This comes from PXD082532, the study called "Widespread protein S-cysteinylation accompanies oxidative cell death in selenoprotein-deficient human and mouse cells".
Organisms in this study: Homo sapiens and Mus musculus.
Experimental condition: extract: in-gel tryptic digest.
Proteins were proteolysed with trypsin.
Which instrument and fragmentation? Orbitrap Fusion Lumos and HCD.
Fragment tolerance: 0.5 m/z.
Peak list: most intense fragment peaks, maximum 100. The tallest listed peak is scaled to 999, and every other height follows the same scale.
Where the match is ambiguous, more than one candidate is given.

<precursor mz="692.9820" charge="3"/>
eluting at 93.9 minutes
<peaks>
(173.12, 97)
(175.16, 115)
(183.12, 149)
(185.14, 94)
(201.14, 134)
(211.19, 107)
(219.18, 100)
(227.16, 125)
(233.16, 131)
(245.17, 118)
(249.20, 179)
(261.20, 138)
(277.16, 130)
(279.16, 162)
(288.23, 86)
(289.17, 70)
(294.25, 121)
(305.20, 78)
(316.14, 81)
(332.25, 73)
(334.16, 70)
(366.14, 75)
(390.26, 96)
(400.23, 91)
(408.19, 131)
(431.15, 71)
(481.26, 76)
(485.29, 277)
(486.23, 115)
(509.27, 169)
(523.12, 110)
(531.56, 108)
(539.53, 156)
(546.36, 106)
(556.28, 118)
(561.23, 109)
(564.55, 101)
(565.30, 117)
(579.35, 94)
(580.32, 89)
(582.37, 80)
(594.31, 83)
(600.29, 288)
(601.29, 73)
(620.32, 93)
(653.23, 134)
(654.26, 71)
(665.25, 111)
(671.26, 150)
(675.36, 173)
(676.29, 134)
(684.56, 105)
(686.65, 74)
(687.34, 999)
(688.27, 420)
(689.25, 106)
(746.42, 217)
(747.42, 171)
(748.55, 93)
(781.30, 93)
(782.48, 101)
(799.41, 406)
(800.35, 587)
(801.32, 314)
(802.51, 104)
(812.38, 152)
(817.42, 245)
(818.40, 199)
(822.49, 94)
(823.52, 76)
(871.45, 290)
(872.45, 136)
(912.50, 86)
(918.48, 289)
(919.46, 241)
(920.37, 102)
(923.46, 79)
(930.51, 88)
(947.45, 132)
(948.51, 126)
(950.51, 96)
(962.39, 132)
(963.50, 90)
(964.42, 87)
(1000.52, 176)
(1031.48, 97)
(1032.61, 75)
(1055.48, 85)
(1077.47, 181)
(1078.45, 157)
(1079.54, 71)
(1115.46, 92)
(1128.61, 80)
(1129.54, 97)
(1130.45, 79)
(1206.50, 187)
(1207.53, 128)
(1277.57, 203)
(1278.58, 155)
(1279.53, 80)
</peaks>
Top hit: (ac)-AFTHTAQYDEAISDYFR
ID confidence: 0.50
Other possibilities: none found
Peaks accounted for: 175.16 [y1]; 233.16 [a2]; 261.20 [b2]; 305.20 [y2-NH3]; 334.16 [a3]; 400.23 [b7^2]; 481.26 [b4-H2O]; 485.29 [y3]; 486.23 [y3 iso1]; 539.53 [b9^2]; 600.29 [y4 or b5]; 671.26 [b6]; 687.34 [y5]; 688.27 [y5 iso1]; 799.41 [b7]; 800.35 [y6]; 801.32 [y6 iso1]; 871.45 [y7]; 872.45 [y7 iso1]; 962.39 [b8]; 963.50 [b8 iso1]; 1000.52 [y8]; 1077.47 [b9]; 1078.45 [b9 iso1]; 1115.46 [y9]; 1206.50 [b10]; 1207.53 [b10 iso1]; 1277.57 [b11]